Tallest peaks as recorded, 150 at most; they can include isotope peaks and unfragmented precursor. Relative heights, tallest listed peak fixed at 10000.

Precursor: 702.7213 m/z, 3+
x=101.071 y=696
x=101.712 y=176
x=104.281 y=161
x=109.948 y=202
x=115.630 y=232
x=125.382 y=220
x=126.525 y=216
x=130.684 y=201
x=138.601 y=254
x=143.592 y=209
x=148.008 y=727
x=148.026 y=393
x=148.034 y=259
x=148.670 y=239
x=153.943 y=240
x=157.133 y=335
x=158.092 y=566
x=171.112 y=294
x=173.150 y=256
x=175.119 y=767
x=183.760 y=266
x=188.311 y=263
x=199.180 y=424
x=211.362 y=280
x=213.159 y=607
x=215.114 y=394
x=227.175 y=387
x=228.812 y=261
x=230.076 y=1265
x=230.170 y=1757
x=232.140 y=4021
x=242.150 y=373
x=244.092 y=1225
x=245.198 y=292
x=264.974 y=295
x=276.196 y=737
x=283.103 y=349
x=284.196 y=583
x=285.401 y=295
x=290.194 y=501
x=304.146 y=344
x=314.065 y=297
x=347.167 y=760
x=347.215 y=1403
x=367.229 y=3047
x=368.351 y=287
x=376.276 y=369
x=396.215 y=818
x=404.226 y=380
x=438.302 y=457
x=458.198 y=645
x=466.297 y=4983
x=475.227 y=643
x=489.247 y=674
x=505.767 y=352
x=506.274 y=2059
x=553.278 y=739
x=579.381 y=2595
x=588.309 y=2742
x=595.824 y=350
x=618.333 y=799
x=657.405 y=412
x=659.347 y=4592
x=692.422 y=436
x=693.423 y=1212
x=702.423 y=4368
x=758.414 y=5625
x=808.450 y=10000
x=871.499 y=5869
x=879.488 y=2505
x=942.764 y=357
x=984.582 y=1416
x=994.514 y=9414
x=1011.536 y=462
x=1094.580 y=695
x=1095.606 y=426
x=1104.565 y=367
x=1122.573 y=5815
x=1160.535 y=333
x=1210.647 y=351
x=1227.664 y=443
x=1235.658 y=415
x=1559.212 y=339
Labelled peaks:
  175.119 y1
  232.140 y2
  347.167 y3
  475.227 y4
  588.309 y5
  659.347 y6
  758.414 y7
  871.499 y8
  984.582 y9
  1227.664 y11
  367.229 b1
  466.297 b2
  579.381 b3
  290.194 b3²⁺
  693.423 b4
  347.215 b4²⁺
  808.450 b5
  879.488 b6
  994.514 b7
  1122.573 b8
  1235.658 b9
  618.333 b9²⁺
  158.092 y1-NH3
  215.114 y2-NH3
  458.198 y4-NH3
  1095.606 y10-NH3
  1210.647 y11-NH3
  396.215 b5-NH3²⁺
  489.247 b7-NH3²⁺
  1104.565 b8-H2O
  553.278 b8-NH3²⁺
  438.302 a2
  1094.580 a8
  171.112 int. VA
  199.180 int. II-CO
  213.159 int. VI
  227.175 int. II
  230.076 int. ND
  242.150 int. QI
  244.092 int. DQ
  284.196 int. IVA
  101.071 imm Q
  230.170 whole tag
Peptide call: (tmt)-HVINDADQIIVALQDGR, probability 0.99
Modified residues: a TMT 6/10/11-plex tag on the N-terminus
Error: -0.5 ppm
Share of listed intensity explained: 82%
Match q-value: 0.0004
Measured neutral mass: 2105.142 Da

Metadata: Proteins were cut into peptides with trypsin. Recorded on Orbitrap Fusion Lumos.